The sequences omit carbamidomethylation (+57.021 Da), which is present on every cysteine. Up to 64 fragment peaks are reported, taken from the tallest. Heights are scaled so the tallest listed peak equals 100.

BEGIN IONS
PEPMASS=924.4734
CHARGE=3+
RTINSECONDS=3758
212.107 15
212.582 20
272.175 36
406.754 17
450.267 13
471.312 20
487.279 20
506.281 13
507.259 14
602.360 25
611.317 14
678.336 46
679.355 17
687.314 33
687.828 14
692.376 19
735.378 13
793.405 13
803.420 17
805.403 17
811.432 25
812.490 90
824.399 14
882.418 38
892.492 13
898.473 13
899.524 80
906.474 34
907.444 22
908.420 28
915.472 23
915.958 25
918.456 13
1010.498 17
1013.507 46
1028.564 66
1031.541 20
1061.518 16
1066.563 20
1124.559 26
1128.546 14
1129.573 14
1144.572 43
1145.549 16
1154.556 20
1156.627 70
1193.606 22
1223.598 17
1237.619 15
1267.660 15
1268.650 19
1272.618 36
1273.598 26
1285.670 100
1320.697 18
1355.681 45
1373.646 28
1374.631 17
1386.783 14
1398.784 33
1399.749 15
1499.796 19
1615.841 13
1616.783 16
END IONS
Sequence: SVISHSVTSDMQTIEQESPIMAKPR
Reliability: very strong
Calculated mass: 2770.3630 Da; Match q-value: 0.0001; Protein match: ADP-ribosylation factor GTPase-activating protein 3 (ARFGAP3, Q9NP61); Observed mass: 2770.398 Da; Order taken from the database: S1-H5, V7-T8, M11-Q12, P19-I20, A22-K23, P24-R25
Identified fragments:
m/z 272.18: y2
m/z 406.75: y7++
m/z 450.27: y8++
m/z 471.31: y4
m/z 506.28: b5-H2O
m/z 507.26: b10++
m/z 602.36: y5
m/z 611.32: b6
m/z 678.34: b13-H2O++
m/z 687.31: b13++
m/z 692.38: b7-H2O
m/z 811.43: b8
m/z 812.49: y7
m/z 898.47: b9
m/z 899.52: y8
m/z 918.46: precursor-H2O+++
m/z 1013.51: b10
m/z 1028.56: y9
m/z 1124.56: y20++
m/z 1156.63: y10
m/z 1267.66: y11-H2O
m/z 1268.65: y11-NH3
m/z 1272.62: b12
m/z 1285.67: y11
m/z 1373.65: b13
m/z 1499.80: y13

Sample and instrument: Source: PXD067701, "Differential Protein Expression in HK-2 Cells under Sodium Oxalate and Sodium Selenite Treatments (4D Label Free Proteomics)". The sample derives from Homo sapiens. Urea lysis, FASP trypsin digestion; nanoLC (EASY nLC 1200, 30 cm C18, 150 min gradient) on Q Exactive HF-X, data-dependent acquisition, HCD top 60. Peptides were produced with trypsin as the protease. Method used for fragmentation: HCD.